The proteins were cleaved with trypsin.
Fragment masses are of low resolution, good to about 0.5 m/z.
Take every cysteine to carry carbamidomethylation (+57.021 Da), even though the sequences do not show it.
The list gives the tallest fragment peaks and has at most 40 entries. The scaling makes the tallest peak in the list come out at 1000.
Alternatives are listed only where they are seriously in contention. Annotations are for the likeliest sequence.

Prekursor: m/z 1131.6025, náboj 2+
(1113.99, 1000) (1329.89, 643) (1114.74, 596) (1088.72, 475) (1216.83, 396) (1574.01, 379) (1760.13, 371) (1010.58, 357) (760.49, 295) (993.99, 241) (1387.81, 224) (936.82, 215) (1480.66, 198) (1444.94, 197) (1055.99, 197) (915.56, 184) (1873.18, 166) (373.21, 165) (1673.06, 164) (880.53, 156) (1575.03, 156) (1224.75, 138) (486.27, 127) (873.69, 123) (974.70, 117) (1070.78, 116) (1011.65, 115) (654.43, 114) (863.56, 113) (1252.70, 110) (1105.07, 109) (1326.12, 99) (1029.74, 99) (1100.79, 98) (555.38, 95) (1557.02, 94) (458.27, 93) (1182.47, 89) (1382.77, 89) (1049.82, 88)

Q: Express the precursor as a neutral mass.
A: It is 2261.190 Da, since (m/z − 1.00728) × 2 gives that value.

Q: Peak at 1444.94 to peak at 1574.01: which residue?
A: The match is glutamate (E): gap 129.07, residue mass 129.04.

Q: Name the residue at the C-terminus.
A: That is lysine (K).

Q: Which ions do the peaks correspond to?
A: 760.49 -> y(7); 873.69 -> y(8) +L; 974.70 -> y(9) +T; 1088.72 -> y(10) +N; 1216.83 -> y(11) +K; 1329.89 -> y(12) +I; 1444.94 -> y(13) +D; 1574.01 -> y(14) +E; 1673.06 -> y(15) +V; 1760.13 -> y(16) +S; 880.53 -> y(16)++; 1873.18 -> y(17) +I; 1070.78 -> y(10)-H2O; 1557.02 -> y(14)-NH3; 373.21 -> b(3)-NH3; 486.27 -> b(4)-NH3; 915.56 -> b(8)-H2O; 1029.74 -> b(9)-NH3; 1575.03 -> y(14) isotope

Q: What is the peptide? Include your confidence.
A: QFNISVEDIKNTLGNTDIIK - high, 99%

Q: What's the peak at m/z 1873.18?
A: That's y(17) at m/z 1873.18, in other words the last 17 residues (ISVEDIKNTLGNTDIIK), charge 1+.